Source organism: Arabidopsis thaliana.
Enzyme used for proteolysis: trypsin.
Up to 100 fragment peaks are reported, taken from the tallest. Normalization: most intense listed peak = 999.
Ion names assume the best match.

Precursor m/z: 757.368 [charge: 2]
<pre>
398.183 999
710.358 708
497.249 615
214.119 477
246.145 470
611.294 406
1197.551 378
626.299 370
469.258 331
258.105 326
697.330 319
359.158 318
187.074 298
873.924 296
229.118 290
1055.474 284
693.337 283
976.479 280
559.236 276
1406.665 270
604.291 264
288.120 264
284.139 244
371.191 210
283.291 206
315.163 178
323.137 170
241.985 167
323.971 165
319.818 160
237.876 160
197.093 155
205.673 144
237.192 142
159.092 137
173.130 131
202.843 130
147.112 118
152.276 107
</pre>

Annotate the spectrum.
246.145 -> y2, 604.291 -> y6, 214.119 -> b2, 497.249 -> b4, 611.294 -> b5, 710.358 -> b6, 1197.551 -> b11, 229.118 -> y2-NH3, 197.093 -> b2-NH3, 693.337 -> b6-NH3, 469.258 -> a4, 288.120 -> int(TGE), 359.158 -> int(EATG), 371.191 -> int(GEAL), 398.183 -> int(NPW), 697.330 -> int(PWNVEA), 159.092 -> W immonium

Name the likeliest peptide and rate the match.
VNPWNVEATGEALN (very strong, 99%)